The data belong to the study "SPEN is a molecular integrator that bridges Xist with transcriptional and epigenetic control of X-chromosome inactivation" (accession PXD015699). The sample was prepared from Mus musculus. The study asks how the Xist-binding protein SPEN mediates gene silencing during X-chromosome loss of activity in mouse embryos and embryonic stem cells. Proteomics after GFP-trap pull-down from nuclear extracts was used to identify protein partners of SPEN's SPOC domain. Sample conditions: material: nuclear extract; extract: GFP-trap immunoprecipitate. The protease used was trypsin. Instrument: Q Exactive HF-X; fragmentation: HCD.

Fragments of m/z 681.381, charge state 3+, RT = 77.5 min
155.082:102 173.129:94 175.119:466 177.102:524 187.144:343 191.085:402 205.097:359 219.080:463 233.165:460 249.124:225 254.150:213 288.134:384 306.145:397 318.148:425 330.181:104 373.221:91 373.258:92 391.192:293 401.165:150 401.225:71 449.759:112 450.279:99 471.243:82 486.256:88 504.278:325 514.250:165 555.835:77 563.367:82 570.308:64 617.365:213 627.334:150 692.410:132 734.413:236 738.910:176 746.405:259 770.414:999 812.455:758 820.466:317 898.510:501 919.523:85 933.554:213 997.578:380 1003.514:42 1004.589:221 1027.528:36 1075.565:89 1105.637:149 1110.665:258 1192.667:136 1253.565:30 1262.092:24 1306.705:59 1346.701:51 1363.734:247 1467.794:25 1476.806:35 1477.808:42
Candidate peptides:
* GFTLGVEDILVKPNADVVR, confident
Mods: none
Molecular formula: C92H152N24O28
Cleavages seen: 10 of 18
Species: Mus musculus
Ion assignments:
- y1, 175.119
- a2, 177.102
- b2, 205.097
- internal FT, 249.124
- b3-H2O, 288.134
- b3, 306.145
- y3, 373.258
- internal GVED, 401.165
- y8^2+, 449.759
- internal EDIL, 471.243
- y10^2+, 555.835
- y13^2+, 734.413
- y7, 770.414
- y15^2+, 812.455
- y8, 898.510
- y17^2+, 919.523
- y9, 997.578
- y10, 1110.665
Likely interfering peptide: M[Oxidation]AVTFIGNSTAIQELFKR [z=3] - b2 219.080, b3 318.148, y3 450.279, y4 563.367, y5 692.410, y6 820.466, y7 933.554, y8 1004.589, y9 1105.637, y10 1192.667, y11 1306.705, y12 1363.734